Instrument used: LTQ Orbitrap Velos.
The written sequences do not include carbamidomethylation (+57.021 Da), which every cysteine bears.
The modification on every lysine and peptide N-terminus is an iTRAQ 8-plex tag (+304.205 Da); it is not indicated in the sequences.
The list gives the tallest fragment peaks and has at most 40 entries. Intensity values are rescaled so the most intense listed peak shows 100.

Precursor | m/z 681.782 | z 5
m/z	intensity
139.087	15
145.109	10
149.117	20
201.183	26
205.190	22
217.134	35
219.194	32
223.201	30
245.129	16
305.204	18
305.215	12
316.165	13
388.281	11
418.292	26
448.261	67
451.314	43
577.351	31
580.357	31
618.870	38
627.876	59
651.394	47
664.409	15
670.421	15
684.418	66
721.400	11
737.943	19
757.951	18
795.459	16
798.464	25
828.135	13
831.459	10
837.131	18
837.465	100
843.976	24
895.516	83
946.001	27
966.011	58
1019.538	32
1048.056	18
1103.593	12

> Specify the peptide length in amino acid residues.
The peptide is 19 residues long.

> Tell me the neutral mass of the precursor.
3403.874 Da, from (m/z − 1.00728) × 5.

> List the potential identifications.
LSTDKTLFGDEDFKPFAEK
Confidence: 99%

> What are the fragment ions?
217.134 -> int PF-28; 245.129 -> int PF; 305.215 -> intact tag; 316.165 -> int PFA; 418.292 -> b1; 448.261 -> y5^2+; 451.314 -> y1; 577.351 -> b5^2+; 580.357 -> y2; 618.870 -> b6-18^2+; 627.876 -> b6^2+; 651.394 -> y3; 664.409 -> y6^2+; 684.418 -> b7^2+; 721.400 -> b4; 737.943 -> y7^2+; 757.951 -> b8^2+; 795.459 -> y8^2+; 798.464 -> y4; 837.465 -> b14^3+; 843.976 -> b10^2+; 895.516 -> y5; 946.001 -> y11^2+; 966.011 -> b12^2+; 1019.538 -> y12^2+

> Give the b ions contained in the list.
b1, b4, b5, b6, b7, b8, b10, b12 and b14.

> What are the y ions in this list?
y1, y2, y3, y4, y5, y6, y7, y8, y11 and y12.

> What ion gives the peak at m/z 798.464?
The peak at m/z 798.464 comes from y4, that is, the last 4 residues (FAEK), charge 1+.